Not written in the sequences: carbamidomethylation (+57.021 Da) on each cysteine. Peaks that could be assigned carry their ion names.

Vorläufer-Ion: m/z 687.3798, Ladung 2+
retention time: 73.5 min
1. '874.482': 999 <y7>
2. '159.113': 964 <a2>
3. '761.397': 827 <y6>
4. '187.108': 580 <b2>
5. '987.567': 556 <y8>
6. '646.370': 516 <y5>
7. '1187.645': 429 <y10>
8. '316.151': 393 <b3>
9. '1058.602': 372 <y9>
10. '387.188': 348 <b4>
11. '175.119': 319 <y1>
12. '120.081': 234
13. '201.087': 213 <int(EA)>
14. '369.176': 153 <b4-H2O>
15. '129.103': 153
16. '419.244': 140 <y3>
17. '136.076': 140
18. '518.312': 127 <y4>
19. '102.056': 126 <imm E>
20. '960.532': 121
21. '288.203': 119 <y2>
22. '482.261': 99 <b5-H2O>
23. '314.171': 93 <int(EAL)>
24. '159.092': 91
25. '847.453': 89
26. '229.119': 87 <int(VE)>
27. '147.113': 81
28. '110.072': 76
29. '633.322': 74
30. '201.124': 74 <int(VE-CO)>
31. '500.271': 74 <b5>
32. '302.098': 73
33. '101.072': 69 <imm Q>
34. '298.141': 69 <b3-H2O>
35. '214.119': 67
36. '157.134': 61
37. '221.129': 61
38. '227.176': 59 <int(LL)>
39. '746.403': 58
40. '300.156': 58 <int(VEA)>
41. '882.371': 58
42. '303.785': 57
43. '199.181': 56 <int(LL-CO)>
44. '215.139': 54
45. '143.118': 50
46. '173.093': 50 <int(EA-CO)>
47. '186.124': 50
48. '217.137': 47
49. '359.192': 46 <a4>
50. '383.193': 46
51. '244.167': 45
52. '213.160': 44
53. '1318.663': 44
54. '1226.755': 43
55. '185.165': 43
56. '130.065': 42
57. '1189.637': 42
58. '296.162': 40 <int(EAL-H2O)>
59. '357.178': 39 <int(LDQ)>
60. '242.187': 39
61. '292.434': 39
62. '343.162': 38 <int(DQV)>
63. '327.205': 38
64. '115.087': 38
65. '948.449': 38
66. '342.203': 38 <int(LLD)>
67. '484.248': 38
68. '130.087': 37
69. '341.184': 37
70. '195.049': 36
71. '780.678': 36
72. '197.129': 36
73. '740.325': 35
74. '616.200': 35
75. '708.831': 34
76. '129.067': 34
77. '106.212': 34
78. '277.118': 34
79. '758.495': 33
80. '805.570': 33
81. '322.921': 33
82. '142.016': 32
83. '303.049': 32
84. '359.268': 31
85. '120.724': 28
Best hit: SVEALLDQVMIR (confidence 0.99)
Mass error: +4.8 ppm | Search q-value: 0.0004

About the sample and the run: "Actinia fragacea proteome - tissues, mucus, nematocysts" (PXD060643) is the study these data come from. Source organism: Actinia fragacea. The sample: extract: SDT buffer protein extract, trypsin digest. Protease: trypsin. Measured on Q Exactive HF (HCD).